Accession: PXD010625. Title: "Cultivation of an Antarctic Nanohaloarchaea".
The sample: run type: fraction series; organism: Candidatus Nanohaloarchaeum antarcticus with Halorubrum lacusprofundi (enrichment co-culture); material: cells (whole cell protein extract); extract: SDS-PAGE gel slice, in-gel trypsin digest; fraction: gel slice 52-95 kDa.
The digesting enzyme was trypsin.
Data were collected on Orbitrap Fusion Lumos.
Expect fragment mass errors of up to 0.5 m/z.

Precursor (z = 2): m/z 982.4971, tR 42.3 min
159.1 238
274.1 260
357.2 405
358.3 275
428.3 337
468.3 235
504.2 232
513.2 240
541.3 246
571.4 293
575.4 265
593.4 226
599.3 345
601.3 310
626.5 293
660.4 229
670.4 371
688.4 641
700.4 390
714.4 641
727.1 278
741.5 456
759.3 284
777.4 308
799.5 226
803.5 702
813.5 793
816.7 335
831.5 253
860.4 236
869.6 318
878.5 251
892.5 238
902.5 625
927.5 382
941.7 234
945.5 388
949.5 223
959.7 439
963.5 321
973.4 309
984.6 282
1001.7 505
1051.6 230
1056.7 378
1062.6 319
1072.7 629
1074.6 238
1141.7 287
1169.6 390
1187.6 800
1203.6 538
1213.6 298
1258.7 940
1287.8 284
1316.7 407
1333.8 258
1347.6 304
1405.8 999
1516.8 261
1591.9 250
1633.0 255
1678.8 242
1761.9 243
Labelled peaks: b5-H2O (541.3), y6-H2O (670.4), y6 (688.4), b7-H2O or b14++ (759.3), b7 (777.4), y7 (803.5), b8 (892.5), y8 (902.5), b9-H2O (945.5), b9 (963.5), precursor-H2O++ (973.4), y9-NH3 (984.6), y9 (1001.7), b10 (1062.6), y10 (1072.7), y11 (1187.6), y12 (1258.7), y13 (1405.8), y14 (1591.9), b15 (1633.0), y15 (1678.8), b16 (1761.9)
Candidate: LATSE[+57.0215]FADAVVDKIDELA
Conf.: 0.85
PTMs: carbamidomethylation on E5
Elemental formula: C86H138N20O32
Calculated monoisotopic mass: 1962.9786 Da
Precursor mass error: +0.5 ppm
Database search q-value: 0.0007
Order not shown by the fragments: L1-T3, K13-D15, L17-A18